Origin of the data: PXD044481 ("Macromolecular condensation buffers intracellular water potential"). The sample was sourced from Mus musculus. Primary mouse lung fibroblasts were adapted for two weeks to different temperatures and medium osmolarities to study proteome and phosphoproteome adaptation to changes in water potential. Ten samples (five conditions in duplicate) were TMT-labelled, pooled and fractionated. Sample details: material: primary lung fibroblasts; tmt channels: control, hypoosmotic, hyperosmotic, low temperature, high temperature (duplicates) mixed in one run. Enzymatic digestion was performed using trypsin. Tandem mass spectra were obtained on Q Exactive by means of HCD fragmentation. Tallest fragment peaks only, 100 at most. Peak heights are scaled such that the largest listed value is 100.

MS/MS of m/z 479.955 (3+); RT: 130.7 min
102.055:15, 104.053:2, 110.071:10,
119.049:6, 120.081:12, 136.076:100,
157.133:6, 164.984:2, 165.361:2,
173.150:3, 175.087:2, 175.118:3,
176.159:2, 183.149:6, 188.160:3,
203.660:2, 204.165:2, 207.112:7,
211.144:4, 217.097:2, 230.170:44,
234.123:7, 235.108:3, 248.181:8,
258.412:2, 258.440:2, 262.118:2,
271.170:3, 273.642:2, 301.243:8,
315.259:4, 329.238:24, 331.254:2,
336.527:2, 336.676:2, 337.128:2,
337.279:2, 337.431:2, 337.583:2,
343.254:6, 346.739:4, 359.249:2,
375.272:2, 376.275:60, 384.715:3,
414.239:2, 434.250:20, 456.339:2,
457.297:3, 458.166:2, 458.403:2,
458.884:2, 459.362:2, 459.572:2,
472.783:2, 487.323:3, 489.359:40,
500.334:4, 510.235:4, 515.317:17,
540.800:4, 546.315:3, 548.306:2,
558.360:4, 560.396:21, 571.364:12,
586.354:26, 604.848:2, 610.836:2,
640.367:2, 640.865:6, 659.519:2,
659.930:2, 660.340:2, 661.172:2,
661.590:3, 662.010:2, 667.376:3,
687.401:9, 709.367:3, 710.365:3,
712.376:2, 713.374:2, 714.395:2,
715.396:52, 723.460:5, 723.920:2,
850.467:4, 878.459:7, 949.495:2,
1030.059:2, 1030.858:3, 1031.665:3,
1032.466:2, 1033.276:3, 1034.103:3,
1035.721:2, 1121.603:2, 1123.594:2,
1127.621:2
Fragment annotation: {"Imm-E": 102.055, "Imm-Y": 136.076, "int. YA-CO": 207.112, "tag ion": 230.170, "int. YA": 235.108, "a1": 301.243, "b1": 329.238, "y1-NH3": 359.249, "y1": 376.275, "a2": 487.323, "y2": 489.359, "b2": 515.317, "a3": 558.360, "y3": 560.396, "b3": 586.354, "a4": 687.401, "b4": 715.396, "y4": 723.460, "a5": 850.467, "b5": 878.459, "b6": 949.495}
Proposed peptides:
* [TMT6plex]-VWAEYALK[TMT6plex] [99%]
Mods: a TMT 6/10/11-plex tag on the N-terminus and a TMT 6/10/11-plex tag on K8
Theoretical neutral mass: 1436.8433 Da
Share of listed intensity explained: 64%
Bond coverage: 7 of 7
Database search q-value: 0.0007
Order taken from the database: none